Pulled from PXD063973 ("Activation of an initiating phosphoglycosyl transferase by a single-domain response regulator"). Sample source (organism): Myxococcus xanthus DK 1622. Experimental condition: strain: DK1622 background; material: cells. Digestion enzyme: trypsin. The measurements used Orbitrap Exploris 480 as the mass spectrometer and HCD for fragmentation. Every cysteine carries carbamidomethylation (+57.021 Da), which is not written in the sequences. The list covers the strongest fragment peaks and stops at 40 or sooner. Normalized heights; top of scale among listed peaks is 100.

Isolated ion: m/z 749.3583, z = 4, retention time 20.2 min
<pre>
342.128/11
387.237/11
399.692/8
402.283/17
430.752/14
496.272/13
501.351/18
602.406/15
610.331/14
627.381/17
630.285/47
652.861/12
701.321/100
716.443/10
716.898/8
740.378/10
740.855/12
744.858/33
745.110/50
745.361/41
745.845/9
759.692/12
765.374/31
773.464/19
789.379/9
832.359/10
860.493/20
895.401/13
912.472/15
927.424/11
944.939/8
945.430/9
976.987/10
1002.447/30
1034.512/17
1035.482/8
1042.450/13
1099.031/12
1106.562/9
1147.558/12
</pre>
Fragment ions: y3 (402.283); y4 (501.351); y5 (602.406); y6 (716.443); y7 (773.464); y7²⁺ (387.237); y8 (860.493); y8²⁺ (430.752); y9²⁺ (496.272); y10 (1106.562); y12²⁺ (652.861); y13²⁺ (716.898); y16²⁺ (912.472); y17²⁺ (976.987); y18²⁺ (1034.512); y19²⁺ (1099.031); y20²⁺ (1147.558); y20³⁺ (765.374); b6 (630.285); b7 (701.321); b8²⁺ (399.692); b9 (927.424); b10 (1042.450); b16²⁺ (895.401); b17²⁺ (944.939); b18²⁺ (1002.447); precursor-H2O⁴⁺ (744.858); precursor-NH3⁴⁺ (745.110); PED internal (342.128); precursor-NH3⁴⁺+i (745.361)
Sequence: RPSSSDAPEDEDEFKVVDMSGNTVVKR (prob. 0.99)
Chemical formula: C124H200N36O48S | Calculated mass: 2993.4036 Da | Precursor error: +0.2 ppm | Bonds covered: 17 of 26 | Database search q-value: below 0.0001 | Source protein: General secretory system II protein E, N-terminal domain protein (MXAN_1090, Q1DDC3) | Residues: 161-187 | Precursor neutral mass: 2993.404 Da